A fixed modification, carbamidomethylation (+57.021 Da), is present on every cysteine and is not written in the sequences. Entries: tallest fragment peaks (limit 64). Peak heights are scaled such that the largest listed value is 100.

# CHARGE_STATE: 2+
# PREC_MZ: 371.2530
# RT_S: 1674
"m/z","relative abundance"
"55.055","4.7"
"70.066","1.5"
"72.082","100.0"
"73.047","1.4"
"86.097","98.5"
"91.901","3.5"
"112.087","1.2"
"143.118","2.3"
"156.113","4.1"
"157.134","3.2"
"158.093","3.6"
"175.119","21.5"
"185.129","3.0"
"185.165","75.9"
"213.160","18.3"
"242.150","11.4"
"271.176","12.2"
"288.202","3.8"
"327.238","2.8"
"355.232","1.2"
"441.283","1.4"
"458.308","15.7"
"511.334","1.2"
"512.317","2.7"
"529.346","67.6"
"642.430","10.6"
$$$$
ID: VLAGILR
Estimated confidence: 80%
Alternative assignments: VLAGLIR, 20%
These differ only by I and L, which have the same mass.
Neutral mass: 740.491 Da
Annotation for the leading candidate:
* 72.082 = imm V
* 86.097 = imm L/I
* 112.087 = imm R-NH3
* 157.134 = int. LA-CO
* 158.093 = y(1)-NH3
* 175.119 = y(1)
* 185.129 = int. LA
* 185.165 = a(2)
* 213.160 = b(2)
* 242.150 = int. LAG
* 271.176 = y(2)-NH3
* 288.202 = y(2)
* 355.232 = int. LAGI
* 441.283 = y(4)-NH3
* 458.308 = y(4)
* 512.317 = y(5)-NH3
* 529.346 = y(5)
* 642.430 = y(6)

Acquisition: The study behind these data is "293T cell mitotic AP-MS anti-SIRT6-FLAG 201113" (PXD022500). Sample origin: Homo sapiens. The study asks how SIRT6 and the anaphase-promoting complex (APC/C) regulate each other during mitosis. HEK293T cells stably expressing FLAG-tagged SIRT6 or an empty vector were arrested in mitosis with paclitaxel, and anti-FLAG immunoprecipitates were analysed by affinity purification mass spectrometry to find SIRT6 interaction partners. Recorded for this sample: strain: HEK293T; material: cells; treatment: paclitaxel (mitotic arrest); time: mitosis; medium: DMEM with 10% fetal bovine serum; extract: anti-FLAG immunoprecipitation, in-gel digest. Protease: trypsin. Instrument used: Q Exactive HF. Fragmentation used: HCD.